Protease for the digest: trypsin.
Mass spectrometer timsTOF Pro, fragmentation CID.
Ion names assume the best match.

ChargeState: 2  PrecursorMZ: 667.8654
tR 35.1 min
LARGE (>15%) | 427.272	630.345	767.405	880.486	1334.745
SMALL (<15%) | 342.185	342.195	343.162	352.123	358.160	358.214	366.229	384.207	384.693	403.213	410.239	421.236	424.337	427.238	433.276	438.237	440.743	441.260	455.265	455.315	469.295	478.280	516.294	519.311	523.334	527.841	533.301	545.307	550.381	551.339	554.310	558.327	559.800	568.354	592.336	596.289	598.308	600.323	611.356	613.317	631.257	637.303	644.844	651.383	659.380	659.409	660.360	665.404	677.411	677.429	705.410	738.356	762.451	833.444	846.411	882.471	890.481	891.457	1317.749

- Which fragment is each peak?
  b4	342.185
y6^2	384.207
y3	403.213
a5	427.272
b5-NH3	438.237
y7^2	440.743
b5	455.265
int(NILH)	478.280
y4	516.294
y9^2	554.310
b6	568.354
y5-NH3	613.317
y5	630.345
b7	705.410
y6	767.405
y7	880.486
precursor	1334.745

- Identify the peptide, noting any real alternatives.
  GGINILHNLNNR (prob. 99%)

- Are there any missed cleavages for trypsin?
  Count: 0.